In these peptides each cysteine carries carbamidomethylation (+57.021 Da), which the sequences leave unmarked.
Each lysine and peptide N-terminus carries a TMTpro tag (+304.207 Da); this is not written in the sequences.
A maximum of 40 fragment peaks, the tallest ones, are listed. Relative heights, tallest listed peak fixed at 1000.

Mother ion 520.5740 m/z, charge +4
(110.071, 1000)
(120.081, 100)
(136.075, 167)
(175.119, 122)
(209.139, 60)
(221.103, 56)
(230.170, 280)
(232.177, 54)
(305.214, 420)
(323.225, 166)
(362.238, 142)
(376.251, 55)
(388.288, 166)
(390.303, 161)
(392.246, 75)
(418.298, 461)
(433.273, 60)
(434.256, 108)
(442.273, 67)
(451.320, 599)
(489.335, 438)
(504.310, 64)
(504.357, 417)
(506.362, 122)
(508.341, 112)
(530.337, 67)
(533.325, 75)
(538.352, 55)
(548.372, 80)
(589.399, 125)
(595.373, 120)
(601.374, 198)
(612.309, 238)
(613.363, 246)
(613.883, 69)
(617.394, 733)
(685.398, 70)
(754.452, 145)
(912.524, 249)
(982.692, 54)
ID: IAQHVEDVKK 0.99
Mods: only the fixed ones; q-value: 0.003; Measured neutral mass: 2078.267 Da; Order taken from the database: E6-D7, V8-K9
Interpreted peaks: 110.07 imm(H) | 305.21 whole tag | 390.30 a1 | 418.30 b1 | 451.32 y1 | 489.34 b2 | 589.40 a3 | 613.88 y5(2+) | 617.39 b3 | 754.45 b4 | 982.69 y3

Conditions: Species: Mus musculus. Recorded for this sample: material: chondrocytes; extract: total protein (unenriched); fraction: 09. Proteins were cut into peptides with trypsin. Instrument | Orbitrap Fusion Lumos.